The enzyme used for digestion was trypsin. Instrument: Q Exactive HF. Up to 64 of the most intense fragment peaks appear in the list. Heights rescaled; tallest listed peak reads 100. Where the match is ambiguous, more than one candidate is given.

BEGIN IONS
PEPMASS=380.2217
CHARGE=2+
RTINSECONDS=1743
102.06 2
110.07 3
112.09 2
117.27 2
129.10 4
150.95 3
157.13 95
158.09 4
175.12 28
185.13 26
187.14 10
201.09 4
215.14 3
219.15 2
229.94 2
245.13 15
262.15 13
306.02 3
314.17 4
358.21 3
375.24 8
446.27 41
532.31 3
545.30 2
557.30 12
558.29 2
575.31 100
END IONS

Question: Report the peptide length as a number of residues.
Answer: The peptide is 7 residues long.

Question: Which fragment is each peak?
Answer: {"175.12": "y(1) +R", "262.15": "y(2) +S", "375.24": "y(3) +I", "446.27": "y(4) +A", "575.31": "y(5) +E", "185.13": "b(2) +AL", "314.17": "b(3) +E", "158.09": "y(1)-NH3", "245.13": "y(2)-NH3", "358.21": "y(3)-NH3", "557.30": "y(5)-H2O", "558.29": "y(5)-NH3", "157.13": "a(2)", "201.09": "int EA", "102.06": "E immonium", "112.09": "R-NH3 immonium"}

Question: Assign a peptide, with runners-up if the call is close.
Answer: ALEAISR
Conf.: 99%